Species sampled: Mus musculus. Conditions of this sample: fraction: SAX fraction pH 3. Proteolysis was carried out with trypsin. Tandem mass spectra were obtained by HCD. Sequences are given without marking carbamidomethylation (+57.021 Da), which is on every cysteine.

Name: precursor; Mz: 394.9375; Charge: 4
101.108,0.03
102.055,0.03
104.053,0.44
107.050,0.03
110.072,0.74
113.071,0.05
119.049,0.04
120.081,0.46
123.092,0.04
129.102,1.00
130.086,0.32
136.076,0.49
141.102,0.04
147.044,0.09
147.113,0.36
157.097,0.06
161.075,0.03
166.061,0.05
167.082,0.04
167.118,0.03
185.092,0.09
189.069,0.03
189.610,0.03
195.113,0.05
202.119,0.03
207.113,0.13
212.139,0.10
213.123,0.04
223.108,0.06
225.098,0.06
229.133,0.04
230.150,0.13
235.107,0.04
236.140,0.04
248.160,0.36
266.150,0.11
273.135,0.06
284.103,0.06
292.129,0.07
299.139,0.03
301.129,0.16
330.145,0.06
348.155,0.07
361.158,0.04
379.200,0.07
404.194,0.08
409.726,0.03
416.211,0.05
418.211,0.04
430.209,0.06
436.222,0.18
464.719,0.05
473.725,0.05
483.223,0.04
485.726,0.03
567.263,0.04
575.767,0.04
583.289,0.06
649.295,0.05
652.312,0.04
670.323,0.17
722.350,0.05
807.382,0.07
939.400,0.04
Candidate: MKPSYYHSFGMTK - 99%
Formula: C72H105N17O19S2; Calculated mass: 1575.7214 Da; Precursor error: -0.3 ppm; Explained intensity: 80%; Backbone bonds with an ion: 9 of 12; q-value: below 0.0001; Order not shown by the fragments: M1-S4
Ions assigned:
147.11 y_1
248.16 y_2
379.20 y_3
436.22 y_4
583.29 y_5
670.32 y_6
807.38 y_7
404.19 y_7++
485.73 y_8++
567.26 y_9++
129.10 y_1-H2O
130.09 y_1-NH3
230.15 y_2-H2O
418.21 y_4-H2O
652.31 y_6-H2O
157.10 int. PS-CO
161.08 int. GM-CO
167.08 int. PS-H2O
185.09 int. PS
189.07 int. GM
207.11 int. SF-CO
225.10 int. HS
235.11 int. SF
273.14 int. YH-CO
292.13 int. SFG
301.13 int. YH
330.15 int. PSY-H2O
348.16 int. PSY
101.11 immonium K
104.05 immonium M
110.07 immonium H
120.08 immonium F
136.08 immonium Y